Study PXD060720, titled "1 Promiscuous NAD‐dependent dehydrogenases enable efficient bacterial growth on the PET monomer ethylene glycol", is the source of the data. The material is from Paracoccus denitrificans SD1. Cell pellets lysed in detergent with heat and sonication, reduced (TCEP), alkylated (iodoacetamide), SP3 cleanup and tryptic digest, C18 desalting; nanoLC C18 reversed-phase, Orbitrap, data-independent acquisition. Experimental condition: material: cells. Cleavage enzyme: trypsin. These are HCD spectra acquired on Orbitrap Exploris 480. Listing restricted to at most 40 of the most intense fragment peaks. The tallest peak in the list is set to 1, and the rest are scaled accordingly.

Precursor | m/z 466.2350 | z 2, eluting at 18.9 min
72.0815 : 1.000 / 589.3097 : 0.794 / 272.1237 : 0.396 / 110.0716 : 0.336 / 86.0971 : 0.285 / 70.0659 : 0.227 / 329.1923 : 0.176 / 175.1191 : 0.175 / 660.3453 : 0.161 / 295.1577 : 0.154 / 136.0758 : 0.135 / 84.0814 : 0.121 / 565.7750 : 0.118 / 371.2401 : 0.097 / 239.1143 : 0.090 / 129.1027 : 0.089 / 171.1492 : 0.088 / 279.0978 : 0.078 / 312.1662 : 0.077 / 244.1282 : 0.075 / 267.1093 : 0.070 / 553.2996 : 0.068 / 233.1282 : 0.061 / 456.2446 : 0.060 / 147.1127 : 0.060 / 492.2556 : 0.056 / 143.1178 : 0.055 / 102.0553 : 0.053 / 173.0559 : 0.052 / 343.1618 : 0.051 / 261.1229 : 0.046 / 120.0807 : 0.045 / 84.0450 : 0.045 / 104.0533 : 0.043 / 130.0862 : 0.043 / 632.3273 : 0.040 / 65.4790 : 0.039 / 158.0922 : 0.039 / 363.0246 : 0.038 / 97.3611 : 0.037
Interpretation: GDVAPYPGR (0.99)
Mods: none; Calculated mass: 930.4559 Da; Precursor mass error: -0.5 ppm; Matched intensity: 65%; Bonds covered: 6 of 8; Taxon: Paracoccus denitrificans; Precursor neutral mass: 930.455 Da
What each peak is: P immonium (70.0659), V immonium (72.0815), Y immonium (136.0758), y1-NH3 (158.0922), b2 (173.0559), y1 (175.1191), int. PY-CO (233.1282), a3 (244.1282), int. PY (261.1229), b3 (272.1237), y5^2 (295.1577), y3-NH3 (312.1662), y3 (329.1923), b4 (343.1618), y4 (492.2556), y5 (589.3097), y6 (660.3453)